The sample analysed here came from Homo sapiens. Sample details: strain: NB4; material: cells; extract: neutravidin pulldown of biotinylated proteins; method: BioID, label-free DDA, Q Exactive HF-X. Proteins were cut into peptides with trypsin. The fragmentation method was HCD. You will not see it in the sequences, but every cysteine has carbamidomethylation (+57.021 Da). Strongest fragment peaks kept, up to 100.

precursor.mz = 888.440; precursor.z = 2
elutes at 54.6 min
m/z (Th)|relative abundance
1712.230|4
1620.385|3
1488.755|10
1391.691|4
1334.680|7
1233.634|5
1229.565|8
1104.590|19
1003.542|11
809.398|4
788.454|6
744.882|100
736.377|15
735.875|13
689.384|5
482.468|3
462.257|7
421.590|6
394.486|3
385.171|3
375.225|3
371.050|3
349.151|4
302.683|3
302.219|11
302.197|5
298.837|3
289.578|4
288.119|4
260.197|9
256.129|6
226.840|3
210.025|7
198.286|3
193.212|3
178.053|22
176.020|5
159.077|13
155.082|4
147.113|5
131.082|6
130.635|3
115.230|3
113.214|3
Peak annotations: y1 (147.113); y2 (260.197); y3 (375.225); y4 (462.257); y6 (689.384); y7 (788.454); y9 (1003.542); y10 (1104.590); y11 (1233.634); y12 (1334.680); y13 (1391.691); y14 (1488.755); y14(2+) (744.882); y15(2+) (809.398); b2 (159.077); b3 (288.119); b4 (385.171); y14-18(2+) (735.875); a2 (131.082); internal PG (155.082); internal PGT (256.129); y14-18(2+) M+1 (736.377)
Proposed peptide: SAEPGTETSQVNLSDLK (confidence 99%)
Modified residues: none; Monoisotopic mass: 1774.8585 Da; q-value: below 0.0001; From protein: Histone-lysine N-methyltransferase, H3 lysine-36 specific (NSD1, Q96L73); Species: Homo sapiens; Order not fixed by the main ion series: S1-A2, S9-Q10, N12-L13